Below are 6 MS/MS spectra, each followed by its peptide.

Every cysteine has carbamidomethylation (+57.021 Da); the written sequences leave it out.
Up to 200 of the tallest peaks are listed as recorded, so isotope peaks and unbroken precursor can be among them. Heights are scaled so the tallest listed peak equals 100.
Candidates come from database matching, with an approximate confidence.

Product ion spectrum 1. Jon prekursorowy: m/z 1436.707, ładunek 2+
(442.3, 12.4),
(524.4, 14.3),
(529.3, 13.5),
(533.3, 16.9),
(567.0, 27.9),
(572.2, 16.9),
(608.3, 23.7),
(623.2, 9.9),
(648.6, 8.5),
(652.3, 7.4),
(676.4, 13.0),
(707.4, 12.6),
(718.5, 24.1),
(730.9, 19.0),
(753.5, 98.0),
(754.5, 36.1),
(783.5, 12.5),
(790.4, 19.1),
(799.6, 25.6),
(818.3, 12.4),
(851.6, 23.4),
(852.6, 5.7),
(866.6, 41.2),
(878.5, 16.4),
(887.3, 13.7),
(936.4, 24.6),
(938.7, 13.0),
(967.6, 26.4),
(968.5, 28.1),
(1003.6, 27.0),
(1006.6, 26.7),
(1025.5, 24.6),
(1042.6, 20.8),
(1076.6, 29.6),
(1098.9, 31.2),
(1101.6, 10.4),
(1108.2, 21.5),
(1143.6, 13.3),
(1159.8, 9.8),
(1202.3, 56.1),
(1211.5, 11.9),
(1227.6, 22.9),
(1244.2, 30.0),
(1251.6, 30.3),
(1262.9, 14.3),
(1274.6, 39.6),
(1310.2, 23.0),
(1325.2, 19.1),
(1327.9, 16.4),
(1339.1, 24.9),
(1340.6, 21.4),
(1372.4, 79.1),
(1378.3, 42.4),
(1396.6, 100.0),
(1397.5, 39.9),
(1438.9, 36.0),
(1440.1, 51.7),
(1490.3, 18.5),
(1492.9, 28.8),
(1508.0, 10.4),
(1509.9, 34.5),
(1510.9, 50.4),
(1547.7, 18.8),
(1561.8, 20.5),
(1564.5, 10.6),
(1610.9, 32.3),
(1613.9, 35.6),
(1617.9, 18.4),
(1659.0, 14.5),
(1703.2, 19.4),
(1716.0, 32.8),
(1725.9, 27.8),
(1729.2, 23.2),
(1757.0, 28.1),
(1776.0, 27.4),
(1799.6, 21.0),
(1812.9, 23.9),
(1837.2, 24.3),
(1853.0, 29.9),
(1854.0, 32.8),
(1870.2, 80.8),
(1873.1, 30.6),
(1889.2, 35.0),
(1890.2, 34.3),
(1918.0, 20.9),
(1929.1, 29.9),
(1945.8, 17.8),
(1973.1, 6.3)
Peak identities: 753.5 -> y6; 866.6 -> y7; 967.6 -> y8; 1098.9 -> y9; 1211.5 -> y10; 1396.6 -> y12; 1509.9 -> y13; 1610.9 -> y14; 1725.9 -> y15; 1812.9 -> y16; 1870.2 -> y17; 1003.6 -> b11; 1547.7 -> b17; 1492.9 -> y13-NH3; 1853.0 -> y17-NH3; 799.6 -> b9-H2O; 1042.6 -> b12-H2O; 1757.0 -> b19-H2O; 754.5 -> y6 iso1; 1397.5 -> y12 iso1; 1854.0 -> y17-NH3 iso1
Suggested sequence: TTGVSGNLSSVGSDTLANLMTLWAEGYK
Est. probability: 90%
Runners-up: -
Mods: none; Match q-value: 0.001; Observed mass: 2871.399 Da; Residues the ladder does not order: T1-V11, W23-K28

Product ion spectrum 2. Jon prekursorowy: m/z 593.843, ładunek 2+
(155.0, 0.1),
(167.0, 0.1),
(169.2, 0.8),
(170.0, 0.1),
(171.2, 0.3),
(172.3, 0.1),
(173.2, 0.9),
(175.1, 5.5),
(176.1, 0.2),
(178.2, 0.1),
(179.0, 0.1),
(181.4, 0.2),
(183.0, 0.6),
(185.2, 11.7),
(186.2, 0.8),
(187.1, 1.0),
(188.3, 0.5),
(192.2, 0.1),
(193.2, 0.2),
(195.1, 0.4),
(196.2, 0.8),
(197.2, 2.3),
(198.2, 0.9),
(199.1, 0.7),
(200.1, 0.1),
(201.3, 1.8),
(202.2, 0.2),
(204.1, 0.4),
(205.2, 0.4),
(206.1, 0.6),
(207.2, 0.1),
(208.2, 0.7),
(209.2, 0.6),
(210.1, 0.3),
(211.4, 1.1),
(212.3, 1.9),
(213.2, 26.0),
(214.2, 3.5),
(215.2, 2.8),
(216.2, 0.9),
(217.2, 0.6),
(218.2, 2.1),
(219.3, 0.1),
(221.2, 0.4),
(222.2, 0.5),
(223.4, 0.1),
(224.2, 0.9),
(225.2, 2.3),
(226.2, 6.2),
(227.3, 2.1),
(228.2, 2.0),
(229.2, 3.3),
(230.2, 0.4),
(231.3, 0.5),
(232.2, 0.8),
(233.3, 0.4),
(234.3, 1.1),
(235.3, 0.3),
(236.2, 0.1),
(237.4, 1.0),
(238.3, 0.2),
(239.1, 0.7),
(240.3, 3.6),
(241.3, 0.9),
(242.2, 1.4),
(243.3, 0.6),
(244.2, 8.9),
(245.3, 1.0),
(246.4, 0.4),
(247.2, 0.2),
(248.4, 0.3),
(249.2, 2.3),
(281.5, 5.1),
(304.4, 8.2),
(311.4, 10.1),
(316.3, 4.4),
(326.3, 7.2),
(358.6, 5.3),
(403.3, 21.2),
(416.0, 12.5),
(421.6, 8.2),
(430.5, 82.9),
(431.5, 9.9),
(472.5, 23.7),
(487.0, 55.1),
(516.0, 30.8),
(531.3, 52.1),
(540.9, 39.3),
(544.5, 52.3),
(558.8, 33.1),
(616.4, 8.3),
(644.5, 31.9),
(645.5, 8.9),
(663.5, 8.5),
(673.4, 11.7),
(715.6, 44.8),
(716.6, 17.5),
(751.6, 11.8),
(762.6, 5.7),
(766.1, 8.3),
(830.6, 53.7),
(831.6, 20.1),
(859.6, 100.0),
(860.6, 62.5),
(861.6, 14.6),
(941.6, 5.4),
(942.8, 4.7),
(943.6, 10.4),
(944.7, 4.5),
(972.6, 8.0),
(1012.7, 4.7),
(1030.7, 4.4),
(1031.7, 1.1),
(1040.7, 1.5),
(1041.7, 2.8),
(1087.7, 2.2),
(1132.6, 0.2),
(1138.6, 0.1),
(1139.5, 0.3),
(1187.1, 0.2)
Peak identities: 175.1 -> y1; 304.4 -> y2; 403.3 -> y3; 531.3 -> y4; 644.5 -> y5; 715.6 -> y6; 830.6 -> y7; 416.0 -> y7++; 943.6 -> y8; 472.5 -> y8++; 1030.7 -> y9; 516.0 -> y9++; 1087.7 -> y10; 544.5 -> y10++; 244.2 -> b3; 226.2 -> b3-H2O; 645.5 -> y5 iso1; 716.6 -> y6 iso1; 831.6 -> y7 iso1; 944.7 -> y8 iso1; 1031.7 -> y9 iso1
Suggested sequence: VGSIDAIKVER
Est. probability: 99%
Runners-up: -
Mods: none; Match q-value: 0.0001; Observed mass: 1185.671 Da; Residues the ladder does not order: none

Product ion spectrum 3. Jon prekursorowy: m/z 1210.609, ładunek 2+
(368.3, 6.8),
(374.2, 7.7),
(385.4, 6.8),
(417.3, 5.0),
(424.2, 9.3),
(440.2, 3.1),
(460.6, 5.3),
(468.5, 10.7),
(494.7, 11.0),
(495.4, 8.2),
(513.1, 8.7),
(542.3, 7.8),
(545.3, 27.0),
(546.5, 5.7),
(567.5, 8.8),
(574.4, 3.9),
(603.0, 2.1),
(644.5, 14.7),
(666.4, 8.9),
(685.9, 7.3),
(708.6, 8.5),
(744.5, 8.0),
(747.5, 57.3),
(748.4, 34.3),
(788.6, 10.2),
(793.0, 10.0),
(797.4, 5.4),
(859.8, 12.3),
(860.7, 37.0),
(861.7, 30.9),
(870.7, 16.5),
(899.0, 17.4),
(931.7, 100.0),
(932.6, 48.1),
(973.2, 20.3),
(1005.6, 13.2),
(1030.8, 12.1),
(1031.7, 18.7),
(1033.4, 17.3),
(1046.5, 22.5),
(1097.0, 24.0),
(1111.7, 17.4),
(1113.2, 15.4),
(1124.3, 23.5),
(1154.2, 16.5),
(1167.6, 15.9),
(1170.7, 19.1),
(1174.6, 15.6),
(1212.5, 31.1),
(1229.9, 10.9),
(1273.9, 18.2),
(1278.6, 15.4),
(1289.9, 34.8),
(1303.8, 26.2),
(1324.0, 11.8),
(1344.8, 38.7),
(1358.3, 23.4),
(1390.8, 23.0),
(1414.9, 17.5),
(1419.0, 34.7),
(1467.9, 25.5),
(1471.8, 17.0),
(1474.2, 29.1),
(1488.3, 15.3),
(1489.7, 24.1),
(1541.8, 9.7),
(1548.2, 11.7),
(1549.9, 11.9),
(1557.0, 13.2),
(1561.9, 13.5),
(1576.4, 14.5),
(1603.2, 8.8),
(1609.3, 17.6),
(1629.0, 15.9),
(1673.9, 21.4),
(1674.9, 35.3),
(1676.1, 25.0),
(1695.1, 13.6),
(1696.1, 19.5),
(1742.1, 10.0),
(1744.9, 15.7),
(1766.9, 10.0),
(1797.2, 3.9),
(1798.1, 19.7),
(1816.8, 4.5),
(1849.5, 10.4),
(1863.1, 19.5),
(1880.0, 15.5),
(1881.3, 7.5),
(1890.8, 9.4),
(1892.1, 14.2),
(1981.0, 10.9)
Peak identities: 545.3 -> y4; 747.5 -> y6; 860.7 -> y7; 931.7 -> y8; 1030.8 -> y9; 1289.9 -> y11; 1419.0 -> y12; 1695.1 -> y14; 1880.0 -> y16; 1390.8 -> b12; 1489.7 -> b13; 1673.9 -> b15; 1863.1 -> y16-NH3; 708.6 -> b7-H2O; 1471.8 -> b13-H2O; 546.5 -> y4 iso1; 748.4 -> y6 iso1; 932.6 -> y8 iso1
Suggested sequence: TVQLVNAFEEQMVALSDEQLR
Est. probability: 99%
Runners-up: -
Mods: none; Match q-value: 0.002; Observed mass: 2419.203 Da; Residues the ladder does not order: T1-V5, N6-A7, F8-E9, Q11-M12, S16-D17, E18-R21

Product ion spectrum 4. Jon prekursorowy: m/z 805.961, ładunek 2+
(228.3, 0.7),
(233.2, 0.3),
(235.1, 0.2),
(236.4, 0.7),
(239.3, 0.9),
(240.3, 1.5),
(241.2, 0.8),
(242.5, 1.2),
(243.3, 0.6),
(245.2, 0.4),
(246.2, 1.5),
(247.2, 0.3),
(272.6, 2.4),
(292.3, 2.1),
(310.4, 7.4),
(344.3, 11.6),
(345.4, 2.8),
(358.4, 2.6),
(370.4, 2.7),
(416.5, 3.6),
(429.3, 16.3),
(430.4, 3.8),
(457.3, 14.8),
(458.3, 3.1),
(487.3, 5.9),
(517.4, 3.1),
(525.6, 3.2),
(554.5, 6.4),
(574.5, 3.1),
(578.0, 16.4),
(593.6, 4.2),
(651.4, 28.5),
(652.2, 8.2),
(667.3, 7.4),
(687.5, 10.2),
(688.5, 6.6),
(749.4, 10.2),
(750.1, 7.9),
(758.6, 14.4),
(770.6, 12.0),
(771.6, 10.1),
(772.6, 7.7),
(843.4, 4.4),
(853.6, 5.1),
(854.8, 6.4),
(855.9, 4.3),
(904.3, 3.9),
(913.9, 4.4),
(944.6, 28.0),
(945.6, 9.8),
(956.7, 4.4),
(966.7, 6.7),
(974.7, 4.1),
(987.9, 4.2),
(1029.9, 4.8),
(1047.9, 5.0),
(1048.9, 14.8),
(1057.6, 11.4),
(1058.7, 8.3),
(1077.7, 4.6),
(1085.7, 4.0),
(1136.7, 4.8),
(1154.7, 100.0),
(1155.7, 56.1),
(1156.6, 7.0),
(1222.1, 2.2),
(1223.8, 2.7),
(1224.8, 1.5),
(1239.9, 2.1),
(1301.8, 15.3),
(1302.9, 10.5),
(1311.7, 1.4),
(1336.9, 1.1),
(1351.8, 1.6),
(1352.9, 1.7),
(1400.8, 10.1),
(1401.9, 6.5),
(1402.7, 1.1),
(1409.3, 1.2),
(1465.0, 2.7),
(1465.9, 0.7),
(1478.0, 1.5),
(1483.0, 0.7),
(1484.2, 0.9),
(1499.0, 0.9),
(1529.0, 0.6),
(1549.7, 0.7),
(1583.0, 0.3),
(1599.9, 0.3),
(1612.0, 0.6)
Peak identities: 517.4 -> y4; 687.5 -> y6; 758.6 -> y7; 944.6 -> y9; 1057.6 -> y10; 1154.7 -> y11; 578.0 -> y11++; 1301.8 -> y12; 651.4 -> y12++; 1400.8 -> y13; 749.4 -> y14++; 310.4 -> b3; 457.3 -> b4; 554.5 -> b5; 667.3 -> b6; 853.6 -> b8; 1223.8 -> b12; 1351.8 -> b13; 1465.0 -> b14; 370.4 -> y3-H2O; 1136.7 -> y11-H2O; 292.3 -> b3-H2O; 429.3 -> a4; 458.3 -> b4 iso1; 945.6 -> y9 iso1; 1058.7 -> y10 iso1; 1155.7 -> y11 iso1; 1224.8 -> b12 iso1; 1302.9 -> y12 iso1; 1401.9 -> y13 iso1; 1465.9 -> b14 iso1
Suggested sequence: LPVFPLGEAGIEQLK
Est. probability: 99%
Runners-up: -
Mods: none; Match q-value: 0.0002; Observed mass: 1609.907 Da; Residues the ladder does not order: G7-E8, G10-I11

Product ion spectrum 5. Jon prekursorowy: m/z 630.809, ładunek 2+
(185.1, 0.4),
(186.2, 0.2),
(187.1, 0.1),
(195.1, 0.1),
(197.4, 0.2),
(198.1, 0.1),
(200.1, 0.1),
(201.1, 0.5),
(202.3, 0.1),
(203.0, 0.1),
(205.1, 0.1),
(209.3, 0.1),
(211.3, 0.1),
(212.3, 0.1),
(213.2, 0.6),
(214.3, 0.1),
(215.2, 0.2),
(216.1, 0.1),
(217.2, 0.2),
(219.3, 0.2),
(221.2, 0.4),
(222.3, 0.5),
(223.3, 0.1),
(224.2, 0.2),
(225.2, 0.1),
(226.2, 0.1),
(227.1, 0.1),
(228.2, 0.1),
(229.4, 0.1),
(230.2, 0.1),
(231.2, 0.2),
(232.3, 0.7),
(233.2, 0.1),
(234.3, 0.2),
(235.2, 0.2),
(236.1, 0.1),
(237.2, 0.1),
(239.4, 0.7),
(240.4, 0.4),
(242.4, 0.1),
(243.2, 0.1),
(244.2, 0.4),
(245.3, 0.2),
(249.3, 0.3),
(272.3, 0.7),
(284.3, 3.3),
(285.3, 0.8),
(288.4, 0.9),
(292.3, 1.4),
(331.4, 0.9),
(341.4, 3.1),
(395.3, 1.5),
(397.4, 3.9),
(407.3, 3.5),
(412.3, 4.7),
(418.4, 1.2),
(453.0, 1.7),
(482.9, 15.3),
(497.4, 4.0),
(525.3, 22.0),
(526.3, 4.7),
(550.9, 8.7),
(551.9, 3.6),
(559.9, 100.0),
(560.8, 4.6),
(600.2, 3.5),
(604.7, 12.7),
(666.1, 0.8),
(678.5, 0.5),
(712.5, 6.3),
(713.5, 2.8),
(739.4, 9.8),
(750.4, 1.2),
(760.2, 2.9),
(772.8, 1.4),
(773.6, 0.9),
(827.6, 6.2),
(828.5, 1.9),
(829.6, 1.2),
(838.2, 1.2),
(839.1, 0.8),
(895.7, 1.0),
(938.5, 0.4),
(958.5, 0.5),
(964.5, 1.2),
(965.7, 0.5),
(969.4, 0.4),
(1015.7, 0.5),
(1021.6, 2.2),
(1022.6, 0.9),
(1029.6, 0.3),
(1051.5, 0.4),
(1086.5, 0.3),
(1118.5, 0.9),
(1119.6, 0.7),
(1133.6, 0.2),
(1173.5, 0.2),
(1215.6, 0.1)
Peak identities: 712.5 -> y6; 827.6 -> y7; 482.9 -> y8++; 1021.6 -> y9; 559.9 -> y10++; 550.9 -> y10-H2O++; 713.5 -> y6 iso1; 828.5 -> y7 iso1; 1022.6 -> y9 iso1
Suggested sequence: AAPGHDFSFVGR
Est. probability: 90%
Runners-up: -
Mods: none; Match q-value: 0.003; Observed mass: 1259.603 Da; Residues the ladder does not order: F7-R12

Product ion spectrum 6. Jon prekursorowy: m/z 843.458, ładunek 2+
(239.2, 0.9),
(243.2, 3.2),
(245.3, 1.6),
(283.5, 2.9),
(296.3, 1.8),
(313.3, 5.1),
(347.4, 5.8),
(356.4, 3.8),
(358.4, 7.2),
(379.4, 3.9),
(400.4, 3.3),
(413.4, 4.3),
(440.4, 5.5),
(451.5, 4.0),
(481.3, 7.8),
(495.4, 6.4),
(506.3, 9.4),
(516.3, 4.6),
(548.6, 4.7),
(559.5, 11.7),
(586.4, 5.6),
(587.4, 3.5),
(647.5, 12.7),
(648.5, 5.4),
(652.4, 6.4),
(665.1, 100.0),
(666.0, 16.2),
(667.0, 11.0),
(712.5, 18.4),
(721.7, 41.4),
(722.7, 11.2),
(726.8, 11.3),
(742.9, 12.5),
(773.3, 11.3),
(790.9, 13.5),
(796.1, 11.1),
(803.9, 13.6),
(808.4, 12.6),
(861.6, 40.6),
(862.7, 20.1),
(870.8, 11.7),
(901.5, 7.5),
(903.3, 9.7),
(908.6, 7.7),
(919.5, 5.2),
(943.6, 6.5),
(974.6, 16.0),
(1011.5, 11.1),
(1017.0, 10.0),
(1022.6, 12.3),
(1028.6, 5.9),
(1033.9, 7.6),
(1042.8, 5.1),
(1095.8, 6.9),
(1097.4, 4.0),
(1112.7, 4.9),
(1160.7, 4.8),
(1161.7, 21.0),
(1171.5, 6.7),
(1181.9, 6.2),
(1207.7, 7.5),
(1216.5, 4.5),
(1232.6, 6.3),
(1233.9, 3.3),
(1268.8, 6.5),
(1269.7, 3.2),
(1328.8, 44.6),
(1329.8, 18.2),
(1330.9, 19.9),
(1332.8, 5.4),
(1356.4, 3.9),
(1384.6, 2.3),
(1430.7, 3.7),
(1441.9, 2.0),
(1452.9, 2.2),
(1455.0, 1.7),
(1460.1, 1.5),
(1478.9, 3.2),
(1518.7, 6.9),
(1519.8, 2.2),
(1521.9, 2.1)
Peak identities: 347.4 -> y3; 861.6 -> y8; 974.6 -> y9; 1160.7 -> y10; 1328.8 -> y12; 665.1 -> y12++; 1441.9 -> y13; 721.7 -> y13++; 245.3 -> b2; 358.4 -> b3; 712.5 -> b6; 1268.8 -> b11; 1452.9 -> b13; 400.4 -> y4-H2O; 1521.9 -> b14-H2O; 862.7 -> y8 iso1; 1269.7 -> b11 iso1; 1329.8 -> y12 iso1
Suggested sequence: LMLPAWLGWEAALSK
Est. probability: 98%
Runners-up: -
Mods: none; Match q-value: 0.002; Observed mass: 1684.901 Da; Residues the ladder does not order: L1-M2, P4-A5, G8-A11, S14-K15

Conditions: Digest: trypsin. Instrument = LTQ Orbitrap Velos. Low-resolution MS/MS; allow 0.5 m/z on fragment masses.